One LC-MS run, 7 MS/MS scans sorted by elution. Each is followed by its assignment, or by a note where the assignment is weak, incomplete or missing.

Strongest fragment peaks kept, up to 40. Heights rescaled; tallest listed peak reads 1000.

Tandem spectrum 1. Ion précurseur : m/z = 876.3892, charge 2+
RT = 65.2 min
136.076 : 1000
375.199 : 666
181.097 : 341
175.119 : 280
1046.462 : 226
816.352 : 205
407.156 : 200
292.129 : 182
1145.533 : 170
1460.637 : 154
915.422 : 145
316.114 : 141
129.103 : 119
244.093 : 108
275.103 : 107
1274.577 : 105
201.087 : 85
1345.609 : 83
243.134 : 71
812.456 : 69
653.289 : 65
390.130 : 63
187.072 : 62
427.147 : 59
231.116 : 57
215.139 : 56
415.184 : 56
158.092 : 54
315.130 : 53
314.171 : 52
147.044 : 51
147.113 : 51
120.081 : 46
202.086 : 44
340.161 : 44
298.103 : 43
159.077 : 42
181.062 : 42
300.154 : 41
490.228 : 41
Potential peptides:
  YQDAEVMVYYDGE[Methyl]R 0.90
Calculated monoisotopic mass: 1750.7509 Da
Intensity explained: 81%
Cleavages seen: 11 of 13
Source protein: Uncharacterized protein (TDE_0843, Q73PF6)
Fragment annotation: 136.08 (imm(Y)), 158.09 (y1-NH3), 159.08 (int. DA-CO), 175.12 (y1), 187.07 (int. DA), 201.09 (int. AE), 231.12 (int. VM), 244.09 (int. QD), 275.10 (b2-NH3), 292.13 (b2), 298.10 (int. DAE-H2O), 300.15 (int. AEV), 315.13 (int. QDA), 316.11 (int. DAE), 375.20 (y3), 390.13 (b3-NH3), 407.16 (b3), 415.18 (int. DAEV), 490.23 (y4), 653.29 (y5), 816.35 (y6), 915.42 (y7), 1046.46 (y8), 1145.53 (y9), 1274.58 (y10), 1345.61 (y11), 1460.64 (y12)

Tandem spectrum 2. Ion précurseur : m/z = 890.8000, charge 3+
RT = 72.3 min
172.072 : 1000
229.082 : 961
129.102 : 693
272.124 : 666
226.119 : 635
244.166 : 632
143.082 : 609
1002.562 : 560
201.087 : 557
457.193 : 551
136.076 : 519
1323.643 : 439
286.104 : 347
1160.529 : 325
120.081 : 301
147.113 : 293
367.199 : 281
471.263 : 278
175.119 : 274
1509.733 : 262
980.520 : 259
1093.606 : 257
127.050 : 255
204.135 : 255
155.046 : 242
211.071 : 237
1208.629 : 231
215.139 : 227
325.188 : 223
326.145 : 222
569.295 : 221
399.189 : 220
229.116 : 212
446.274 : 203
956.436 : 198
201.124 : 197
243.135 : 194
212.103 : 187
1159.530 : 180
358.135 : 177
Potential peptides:
  GNVN[Deamidated]ENNQIVLLDDKPLTGVYQPK isolated at M+1 0.20
  GNVNENN[Deamidated]QIVLLDDKPLTGVYQPK isolated at M+1 0.15
  GNVNEN[Deamidated]NQIVLLDDKPLTGVYQPK isolated at M+1 0.15
  GN[Deamidated]VNENNQIVLLDDKPLTGVYQPK isolated at M+1 0.05
  another sequence or form 0.45
Fragment annotation (first sequence): 129.10 (y1-H2O), 136.08 (imm(Y)), 147.11 (y1), 155.05 (b2-NH3), 172.07 (b2), 244.17 (y2), 358.14 (int. ENN), 1002.56 (y9)

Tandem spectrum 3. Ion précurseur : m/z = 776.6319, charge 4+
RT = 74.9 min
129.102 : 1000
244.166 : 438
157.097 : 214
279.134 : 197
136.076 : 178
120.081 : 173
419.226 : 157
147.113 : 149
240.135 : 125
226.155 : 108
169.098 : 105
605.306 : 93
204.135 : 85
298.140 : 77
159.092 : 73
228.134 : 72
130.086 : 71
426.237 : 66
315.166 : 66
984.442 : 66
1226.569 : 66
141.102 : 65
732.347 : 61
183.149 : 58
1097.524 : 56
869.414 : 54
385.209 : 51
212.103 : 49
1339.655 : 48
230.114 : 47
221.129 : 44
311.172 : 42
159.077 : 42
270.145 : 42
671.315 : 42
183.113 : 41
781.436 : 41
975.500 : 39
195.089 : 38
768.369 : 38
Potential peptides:
  GEKPAYTTHFFISNYEEIGHGFYGIPK isolated at M+1 0.60
  another sequence or form 0.40
Fragment annotation: 120.08 (imm(F)), 129.10 (y1-H2O), 130.09 (y1-NH3), 136.08 (imm(Y)), 147.11 (y1), 159.08 (a2), 226.16 (y2-H2O), 244.17 (y2), 298.14 (b3-NH3), 315.17 (b3), 426.24 (int. EKPA), 671.32 (int. PAYTTH), 975.50 (y9)

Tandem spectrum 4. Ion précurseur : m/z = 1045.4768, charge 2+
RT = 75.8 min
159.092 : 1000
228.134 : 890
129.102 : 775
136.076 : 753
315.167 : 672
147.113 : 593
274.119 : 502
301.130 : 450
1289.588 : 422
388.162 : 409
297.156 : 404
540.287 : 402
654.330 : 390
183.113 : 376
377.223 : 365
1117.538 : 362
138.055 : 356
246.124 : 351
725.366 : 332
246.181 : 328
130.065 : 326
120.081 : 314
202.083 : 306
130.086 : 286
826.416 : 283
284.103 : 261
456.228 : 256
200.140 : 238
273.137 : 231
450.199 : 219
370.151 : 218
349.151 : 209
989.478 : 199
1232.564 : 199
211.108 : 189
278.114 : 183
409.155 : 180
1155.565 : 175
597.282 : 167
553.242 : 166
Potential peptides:
  INSWNWGN[Deamidated]GAYTANYMVK 0.99
Calculated monoisotopic mass: 2088.9364 Da
Intensity explained: 85%
Cleavages seen: 13 of 17
Source protein: Lipoprotein (TDE_0139, Q73RF0)
Fragment annotation: 129.10 (y1-H2O), 130.09 (y1-NH3), 136.08 (imm(Y)), 147.11 (y1), 159.09 (imm(W)), 200.14 (a2), 202.08 (int. NS), 211.11 (b2-NH3), 228.13 (b2), 246.12 (int. SW-CO), 246.18 (y2), 273.14 (int. WN-CO), 274.12 (int. SW), 278.11 (int. NY), 297.16 (b3-H2O), 301.13 (int. WN), 315.17 (b3), 349.15 (int. ANY), 370.15 (int. NSW-H2O), 377.22 (y3), 388.16 (int. NSW), 409.16 (int. NYM), 450.20 (int. YTAN), 540.29 (y4), 597.28 (b5-H2O), 654.33 (y5), 725.37 (y6), 826.42 (y7), 989.48 (y8), 1117.54 (y10), 1232.56 (y11), 1289.59 (y12)

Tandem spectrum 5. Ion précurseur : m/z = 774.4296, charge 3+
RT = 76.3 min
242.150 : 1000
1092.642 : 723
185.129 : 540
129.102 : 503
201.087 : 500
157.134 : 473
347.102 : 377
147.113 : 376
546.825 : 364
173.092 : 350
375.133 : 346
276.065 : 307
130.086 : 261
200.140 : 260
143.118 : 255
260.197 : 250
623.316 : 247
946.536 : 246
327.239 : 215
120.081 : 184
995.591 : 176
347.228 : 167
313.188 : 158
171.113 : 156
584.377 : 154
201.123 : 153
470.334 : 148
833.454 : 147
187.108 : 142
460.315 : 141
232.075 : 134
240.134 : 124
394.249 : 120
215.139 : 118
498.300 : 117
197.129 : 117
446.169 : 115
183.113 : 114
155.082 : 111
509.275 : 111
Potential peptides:
  LAGLAC[Carbamidomethyl]DVLSVEPPAKDNPLLK isolated at M+1 0.90
Calculated monoisotopic mass: 2319.2508 Da
Intensity explained: 77%
Cleavages seen: 8 of 21
Source protein: Glycerate dehydrogenase (hprA, Q73M93)
Fragment annotation: 129.10 (y1-H2O), 130.09 (y1-NH3), 143.12 (int. GL-CO), 147.11 (y1), 157.13 (a2), 171.11 (int. GL), 183.11 (int. LS-H2O), 185.13 (b2), 187.11 (int. SV), 200.14 (int. AK), 201.12 (int. LS), 232.08 (int. AC[Carbamidomethyl]), 242.15 (b3), 260.20 (y2), 276.07 (int. C[Carbamidomethyl]D), 313.19 (int. AGLA), 347.10 (int. AC[Carbamidomethyl]D), 375.13 (int. C[Carbamidomethyl]DV), 394.25 (int. PPAK), 446.17 (int. AC[Carbamidomethyl]DV), 470.33 (y4), 498.30 (y9²⁺), 509.28 (int. PPAKD), 546.83 (y10²⁺), 584.38 (y5), 623.32 (int. PPAKDN), 995.59 (y9), 1092.64 (y10)

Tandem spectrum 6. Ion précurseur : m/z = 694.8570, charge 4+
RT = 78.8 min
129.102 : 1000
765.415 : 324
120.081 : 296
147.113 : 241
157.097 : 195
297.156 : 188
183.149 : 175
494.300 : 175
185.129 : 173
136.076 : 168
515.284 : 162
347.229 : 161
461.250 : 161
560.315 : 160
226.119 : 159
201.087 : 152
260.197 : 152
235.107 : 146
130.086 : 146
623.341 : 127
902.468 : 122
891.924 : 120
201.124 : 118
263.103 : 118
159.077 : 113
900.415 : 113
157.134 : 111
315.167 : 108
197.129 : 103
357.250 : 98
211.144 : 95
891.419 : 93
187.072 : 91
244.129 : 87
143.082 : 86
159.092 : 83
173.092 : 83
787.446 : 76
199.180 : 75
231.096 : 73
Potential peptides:
  GVSAITEIFM[Oxidation]HHPDFTPIAAEFSLK isolated at M+2 0.85
  another sequence or form 0.15
Calculated monoisotopic mass: 2773.3785 Da
Intensity explained: 78%
Cleavages seen: 9 of 24
Source protein: Ankyrin repeat protein (TDE_2693, Q73J83)
Fragment annotation: 120.08 (imm(F)), 129.10 (a2), 130.09 (y1-NH3), 143.08 (int. AA), 147.11 (y1), 157.10 (b2), 157.13 (int. AI-CO), 159.08 (int. SA), 173.09 (int. AE-CO), 183.15 (int. PI-CO), 185.13 (int. AI), 201.09 (int. AE), 201.12 (int. SL), 211.14 (int. PI), 226.12 (b3-H2O), 231.10 (int. TE), 235.11 (int. FS), 244.13 (b3), 260.20 (y2), 263.10 (int. DF), 297.16 (b4-H2O), 315.17 (b4), 347.23 (y3), 494.30 (y4), 623.34 (y5), 765.42 (y7), 891.42 (b16-H2O²⁺), 891.92 (b16-H2O²⁺ iso1)

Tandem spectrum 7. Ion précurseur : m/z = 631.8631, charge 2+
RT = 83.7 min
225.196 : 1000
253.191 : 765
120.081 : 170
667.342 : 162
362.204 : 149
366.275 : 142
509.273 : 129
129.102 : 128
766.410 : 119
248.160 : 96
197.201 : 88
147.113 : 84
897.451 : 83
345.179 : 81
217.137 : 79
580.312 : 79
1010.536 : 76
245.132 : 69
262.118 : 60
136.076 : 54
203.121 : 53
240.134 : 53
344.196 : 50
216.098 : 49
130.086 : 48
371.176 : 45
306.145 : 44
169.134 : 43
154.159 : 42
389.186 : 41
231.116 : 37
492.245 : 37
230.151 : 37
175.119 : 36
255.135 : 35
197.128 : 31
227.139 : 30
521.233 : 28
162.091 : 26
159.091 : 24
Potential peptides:
  [Delta:H(2)C(2)]-ILIMVSAFNTK 0.85
  another sequence or form 0.15
Calculated monoisotopic mass: 1261.7104 Da
Intensity explained: 88%
Cleavages seen: 9 of 10
Source protein: Uncharacterized protein (TDE_2288, Q73KD0)
Fragment annotation: 120.08 (imm(F)), 129.10 (y1-H2O), 130.09 (y1-NH3), 147.11 (y1), 203.12 (int. MV-CO), 216.10 (int. NT), 217.14 (int. IM-CO), 225.20 (a2), 230.15 (y2-H2O), 231.12 (int. MV), 245.13 (int. IM), 248.16 (y2), 253.19 (b2), 262.12 (int. FN), 306.15 (int. SAF), 344.20 (y3-H2O), 345.18 (y3-NH3), 362.20 (y3), 366.28 (b3), 389.19 (int. MVSA), 492.25 (y4-NH3), 509.27 (y4), 580.31 (y5), 667.34 (y6), 766.41 (y7), 897.45 (y8), 1010.54 (y9)

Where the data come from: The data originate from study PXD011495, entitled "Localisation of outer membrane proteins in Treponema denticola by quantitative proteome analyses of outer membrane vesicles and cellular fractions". Sampled organism(s): Treponema denticola ATCC 35405. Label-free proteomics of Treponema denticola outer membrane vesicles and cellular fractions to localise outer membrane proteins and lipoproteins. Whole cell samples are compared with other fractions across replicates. Sample details: strain: ATCC 35405. Digestion: trypsin. Acquisition: HCD on Q Exactive.